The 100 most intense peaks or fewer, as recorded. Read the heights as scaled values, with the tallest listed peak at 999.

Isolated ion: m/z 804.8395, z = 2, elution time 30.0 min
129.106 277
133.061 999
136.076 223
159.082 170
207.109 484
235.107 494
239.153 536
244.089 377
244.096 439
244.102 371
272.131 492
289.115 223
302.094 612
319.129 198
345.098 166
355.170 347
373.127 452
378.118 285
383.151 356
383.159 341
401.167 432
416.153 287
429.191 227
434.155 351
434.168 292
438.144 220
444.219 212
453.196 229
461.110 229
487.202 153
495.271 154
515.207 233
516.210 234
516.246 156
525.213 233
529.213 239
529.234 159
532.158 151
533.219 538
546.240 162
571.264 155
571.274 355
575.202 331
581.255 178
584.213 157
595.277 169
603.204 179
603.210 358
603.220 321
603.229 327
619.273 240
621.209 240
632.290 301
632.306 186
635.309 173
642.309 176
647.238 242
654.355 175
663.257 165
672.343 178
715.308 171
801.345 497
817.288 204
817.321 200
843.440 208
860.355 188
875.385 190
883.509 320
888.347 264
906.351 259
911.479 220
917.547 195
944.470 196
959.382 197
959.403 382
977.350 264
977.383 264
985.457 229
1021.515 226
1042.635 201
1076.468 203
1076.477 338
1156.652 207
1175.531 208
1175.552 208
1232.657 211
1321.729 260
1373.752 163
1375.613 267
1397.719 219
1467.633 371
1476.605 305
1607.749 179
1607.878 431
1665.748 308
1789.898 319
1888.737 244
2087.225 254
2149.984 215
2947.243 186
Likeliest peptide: AGDDFDLGDAVVDGEN - very high
Precursor mass error: +3.6 ppm | Measured neutral mass: 1607.664 Da | Residues whose order the peaks leave open: A1-D3, D4-D6, G8-D9, G14-E15
Ion assignments: {"133.06": "y1", "244.10": "b3", "302.09": "y3-NH3", "319.13": "y3", "401.17": "internal DLGD", "434.16": "y4", "515.21": "y5-H2O", "533.22": "y5", "603.20": "b6-H2O", "621.21": "b6", "632.29": "y6", "801.35": "y8-NH3", "875.39": "y9", "888.35": "b9-H2O", "906.35": "b9", "959.38": "b10-H2O", "977.38": "b10", "1076.47": "b11", "1175.53": "b12", "1476.61": "b15"}

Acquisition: Species: Homo sapiens. Sample conditions: run type: fraction series; strain: IHW09043; material: HLA-homozygous B lymphoblastoid cells; medium: RPMI with 15% fetal bovine serum and sodium pyruvate; extract: HLA-DQ-bound peptides (SPVL3 antibody affinity eluate); fraction: RP-HPLC fraction 22. Undigested sample; no protease applied. Which instrument? TripleTOF 5600.